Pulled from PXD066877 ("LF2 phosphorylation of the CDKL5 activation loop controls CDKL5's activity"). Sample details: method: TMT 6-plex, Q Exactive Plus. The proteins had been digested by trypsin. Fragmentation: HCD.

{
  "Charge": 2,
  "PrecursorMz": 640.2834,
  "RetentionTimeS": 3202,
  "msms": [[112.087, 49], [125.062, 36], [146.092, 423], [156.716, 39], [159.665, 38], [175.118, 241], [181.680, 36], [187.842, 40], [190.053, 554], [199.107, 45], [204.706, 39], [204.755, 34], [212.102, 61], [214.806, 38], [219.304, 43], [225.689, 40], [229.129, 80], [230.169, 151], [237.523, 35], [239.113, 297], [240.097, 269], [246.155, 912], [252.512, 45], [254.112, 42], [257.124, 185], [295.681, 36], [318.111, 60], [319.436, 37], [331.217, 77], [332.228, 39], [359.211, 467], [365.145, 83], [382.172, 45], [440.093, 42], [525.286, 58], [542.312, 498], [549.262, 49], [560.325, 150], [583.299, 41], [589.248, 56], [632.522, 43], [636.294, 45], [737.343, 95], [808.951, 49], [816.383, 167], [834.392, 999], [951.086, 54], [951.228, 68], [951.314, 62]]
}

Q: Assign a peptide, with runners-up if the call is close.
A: {"(ac)-M(ox)QQPTSSTDAR": "99%"}

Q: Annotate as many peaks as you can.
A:
112.087,imm. R-NH3
175.118,y1+
190.053,b1+
199.107,internal-PT
229.129,y2-NH3+
246.155,y2+
254.112,b2-CH4SO+
257.124,internal-QQ
318.111,b2+
382.172,b3-CH4SO+
549.262,y5+
589.248,internal-PTSSTD
636.294,y6+
737.343,y7+
816.383,y8-H2O+
834.392,y8+

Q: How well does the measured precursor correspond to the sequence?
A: Theoretical m/z 640.2828; mass error +1.0 ppm.

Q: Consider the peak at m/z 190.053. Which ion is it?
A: For m/z 190.053, the assignment is b1+: the first residue (M), charge 1+.

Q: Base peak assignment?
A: m/z 834.392 = y8+; the last 8 residues (PTSSTDAR), charge 1+.

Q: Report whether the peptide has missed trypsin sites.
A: None.